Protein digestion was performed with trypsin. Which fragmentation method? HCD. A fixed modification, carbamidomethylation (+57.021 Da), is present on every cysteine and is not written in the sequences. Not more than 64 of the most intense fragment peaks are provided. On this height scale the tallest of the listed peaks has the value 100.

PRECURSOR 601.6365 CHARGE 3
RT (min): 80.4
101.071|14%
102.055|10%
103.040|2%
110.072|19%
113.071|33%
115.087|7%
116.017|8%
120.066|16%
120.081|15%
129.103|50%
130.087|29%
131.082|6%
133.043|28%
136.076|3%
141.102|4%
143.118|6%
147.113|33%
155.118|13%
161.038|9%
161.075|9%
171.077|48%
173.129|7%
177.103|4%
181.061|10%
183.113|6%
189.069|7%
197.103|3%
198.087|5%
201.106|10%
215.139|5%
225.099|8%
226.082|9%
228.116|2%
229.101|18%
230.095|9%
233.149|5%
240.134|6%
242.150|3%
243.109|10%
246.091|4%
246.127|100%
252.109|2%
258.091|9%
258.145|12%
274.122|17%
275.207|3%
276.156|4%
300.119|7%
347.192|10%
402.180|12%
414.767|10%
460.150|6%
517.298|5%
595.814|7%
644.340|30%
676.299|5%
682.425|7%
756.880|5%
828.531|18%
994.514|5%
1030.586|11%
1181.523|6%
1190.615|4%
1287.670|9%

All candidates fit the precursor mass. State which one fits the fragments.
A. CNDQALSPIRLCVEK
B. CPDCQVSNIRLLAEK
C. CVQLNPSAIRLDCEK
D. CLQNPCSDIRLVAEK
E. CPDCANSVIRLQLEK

D, CLQNPCSDIRLVAEK. Matched ions (b and y): 2 for A, 4 for B, 2 for C, 12 for D and 4 for E.

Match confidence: confident
Matched peaks:
- y1+, 147.11
- y2+, 276.16
- y3+, 347.19
- y7+, 828.53
- y7++, 414.77
- y9+, 1030.59
- y10+, 1190.62
- y10++, 595.81
- y11+, 1287.67
- y11++, 644.34
- b2+, 274.12
- b3+, 402.18
- y1-H2O+, 129.10
- y1-NH3+, 130.09
- y2-H2O+, 258.15
- y13-NH3++, 756.88
- a1+, 133.04
- a2+, 246.13
- internal PC-CO, 230.10
- internal LQ, 242.15
- internal QN, 243.11
- internal PC, 258.09
- internal PCSD, 460.15
- imm(Q), 101.07
- imm(E), 102.06